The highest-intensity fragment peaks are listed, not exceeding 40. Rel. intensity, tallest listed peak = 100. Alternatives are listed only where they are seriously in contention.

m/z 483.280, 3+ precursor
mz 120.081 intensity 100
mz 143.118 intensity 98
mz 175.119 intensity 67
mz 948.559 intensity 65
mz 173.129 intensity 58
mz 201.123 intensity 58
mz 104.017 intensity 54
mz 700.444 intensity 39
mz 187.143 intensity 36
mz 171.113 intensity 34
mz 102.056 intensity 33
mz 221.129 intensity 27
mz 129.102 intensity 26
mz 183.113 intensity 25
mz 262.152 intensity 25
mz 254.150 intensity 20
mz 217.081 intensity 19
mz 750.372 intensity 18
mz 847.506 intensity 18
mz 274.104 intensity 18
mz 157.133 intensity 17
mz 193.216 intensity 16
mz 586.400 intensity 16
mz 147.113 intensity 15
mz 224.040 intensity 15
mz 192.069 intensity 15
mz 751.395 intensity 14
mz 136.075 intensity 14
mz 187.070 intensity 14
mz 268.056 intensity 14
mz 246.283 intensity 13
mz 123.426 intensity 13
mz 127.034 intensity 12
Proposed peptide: LSEGITFNGLLKR
Assignment confidence: 99%
Could also be: none found
Mods: none; Elemental formula: C65H110N18O19; Monoisotopic mass: 1446.8195 Da; Bond coverage: 6 of 12; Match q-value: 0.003; From protein: Surfactin synthase subunit 3 (srfAC, Q08787); Protein positions: 308-320; Measured neutral mass: 1446.818 Da; Order not shown by the fragments: L1-S2, E3-I5, G9-K12
What each peak is:
102.056,immonium E
120.081,immonium F
143.118,int GI-CO
171.113,int GI
173.129,a2
175.119,y1
183.113,b2-H2O
187.070,int EG
201.123,b2
217.081,int SE
274.104,int SEG
586.400,y5
700.444,y6
847.506,y7
948.559,y8

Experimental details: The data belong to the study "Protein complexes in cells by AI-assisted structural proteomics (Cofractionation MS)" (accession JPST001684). Organism: Bacillus subtilis subsp. subtilis str. 168. Conditions of this sample: strain: 168. Protein cleavage by trypsin. Run on Q Exactive.